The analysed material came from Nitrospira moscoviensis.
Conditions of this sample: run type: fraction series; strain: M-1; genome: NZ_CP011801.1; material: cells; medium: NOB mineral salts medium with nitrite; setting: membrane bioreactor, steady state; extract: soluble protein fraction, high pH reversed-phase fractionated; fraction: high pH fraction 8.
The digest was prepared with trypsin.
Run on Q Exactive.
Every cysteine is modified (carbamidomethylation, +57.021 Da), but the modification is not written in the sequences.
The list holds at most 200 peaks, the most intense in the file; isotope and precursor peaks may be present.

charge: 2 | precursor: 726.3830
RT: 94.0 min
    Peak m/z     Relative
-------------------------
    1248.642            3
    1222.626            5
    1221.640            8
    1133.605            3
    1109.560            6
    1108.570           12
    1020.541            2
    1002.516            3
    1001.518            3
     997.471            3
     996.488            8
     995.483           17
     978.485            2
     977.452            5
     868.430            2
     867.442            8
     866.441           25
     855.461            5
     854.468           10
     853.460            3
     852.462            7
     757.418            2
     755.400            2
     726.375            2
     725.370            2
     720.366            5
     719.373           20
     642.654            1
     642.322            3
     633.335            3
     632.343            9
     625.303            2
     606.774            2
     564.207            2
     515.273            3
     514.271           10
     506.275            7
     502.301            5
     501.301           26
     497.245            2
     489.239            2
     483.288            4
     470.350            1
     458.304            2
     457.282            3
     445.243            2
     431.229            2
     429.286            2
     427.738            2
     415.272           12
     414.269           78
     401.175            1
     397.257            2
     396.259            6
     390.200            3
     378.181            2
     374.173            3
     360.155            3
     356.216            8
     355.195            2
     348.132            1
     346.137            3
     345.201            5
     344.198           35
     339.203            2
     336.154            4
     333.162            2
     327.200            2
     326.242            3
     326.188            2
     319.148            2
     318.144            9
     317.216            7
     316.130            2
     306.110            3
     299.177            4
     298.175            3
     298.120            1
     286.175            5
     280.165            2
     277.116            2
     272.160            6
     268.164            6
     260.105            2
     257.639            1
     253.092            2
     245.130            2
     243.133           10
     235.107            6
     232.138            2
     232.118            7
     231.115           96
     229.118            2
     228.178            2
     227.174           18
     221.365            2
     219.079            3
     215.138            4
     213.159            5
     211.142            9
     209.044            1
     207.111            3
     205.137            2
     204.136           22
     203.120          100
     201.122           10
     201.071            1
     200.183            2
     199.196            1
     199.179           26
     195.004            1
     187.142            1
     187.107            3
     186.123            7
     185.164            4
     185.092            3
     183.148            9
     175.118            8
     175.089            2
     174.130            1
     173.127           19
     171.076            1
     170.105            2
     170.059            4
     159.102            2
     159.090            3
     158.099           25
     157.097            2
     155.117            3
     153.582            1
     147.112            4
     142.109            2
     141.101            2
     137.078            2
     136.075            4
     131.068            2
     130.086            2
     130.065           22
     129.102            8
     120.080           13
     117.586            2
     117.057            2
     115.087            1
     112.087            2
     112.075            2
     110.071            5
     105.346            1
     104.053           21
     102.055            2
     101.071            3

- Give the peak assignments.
  147.112 y1 +K, 204.136 y2 +G, 317.216 y3 +L, 414.269 y4 +P, 501.301 y5 +S, 632.343 y6 +M, 719.373 y7 +S, 866.441 y8 +F, 995.483 y9 +E, 1108.570 y10 +L, 1221.640 y11 +L, 231.115 b2 +MV, 344.198 b3 +L, 457.282 b4 +L, 1248.642 b11, 129.102 y1-H2O, 130.086 y1-NH3, 186.123 y2-H2O, 187.107 y2-NH3, 396.259 y4-H2O, 483.288 y5-H2O, 489.239 y9-H2O 2+, 326.188 b3-H2O, 203.120 a2, 429.286 a4, 157.097 internal SP-CO, 183.148 internal PL-CO, 185.092 internal SP, 185.164 internal VL-CO, 199.179 internal LL-CO, 207.111 internal FS-CO, 211.142 internal PL, 213.159 internal VL, 215.138 internal LE-CO, 219.079 internal SM, 227.174 internal LL, 235.107 internal FS, 243.133 internal LE, 268.164 internal PLG, 277.116 internal EF, 280.165 internal SPL-H2O, 298.120 internal MSP-H2O, 298.175 internal SPL, 306.110 internal SMS, 316.130 internal MSP, 326.242 internal VLL, 355.195 internal SPLG, 356.216 internal LLE, 390.200 internal LEF, 102.055 imm. E, 104.053 imm. M, 120.080 imm. F, 200.183 internal LL-CO isotope, 205.137 y2 isotope, 228.178 internal LL isotope, 232.118 b2 isotope, 345.201 b3 isotope, 415.272 y4 isotope, 502.301 y5 isotope, 867.442 y8 isotope, 996.488 y9 isotope

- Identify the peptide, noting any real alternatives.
  MVLLEFSMSPLGK (secure, 99%)

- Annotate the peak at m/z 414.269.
  The signal at m/z 414.269 corresponds to y4, namely the last 4 residues (PLGK), charge 1+.